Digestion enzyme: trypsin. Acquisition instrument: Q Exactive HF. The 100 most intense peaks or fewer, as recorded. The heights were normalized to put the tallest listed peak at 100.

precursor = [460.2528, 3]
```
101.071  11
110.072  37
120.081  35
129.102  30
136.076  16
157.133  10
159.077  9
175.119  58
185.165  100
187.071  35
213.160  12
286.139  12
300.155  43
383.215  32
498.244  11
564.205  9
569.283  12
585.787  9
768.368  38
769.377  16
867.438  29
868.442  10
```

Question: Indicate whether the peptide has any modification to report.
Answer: None.

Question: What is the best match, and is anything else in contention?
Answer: LVDAIVAQADAHR (0.99)

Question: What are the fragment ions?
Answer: [(101.071, "imm(Q)"), (110.072, "imm(H)"), (159.077, "DA-CO internal"), (175.119, "y1"), (185.165, "a2"), (187.071, "DA internal"), (213.160, "b2"), (286.139, "VDA internal"), (300.155, "DAI internal"), (383.215, "y3"), (498.244, "y4"), (569.283, "y5"), (768.368, "y7"), (769.377, "y7 M+1"), (867.438, "y8"), (868.442, "y8 M+1")]

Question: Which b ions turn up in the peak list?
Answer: b2.

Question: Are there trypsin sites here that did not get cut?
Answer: Missed sites: 0.

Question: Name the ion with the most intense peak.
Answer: That peak, m/z 185.165, is a2: the first 2 residues (LV), charge 1+, minus CO.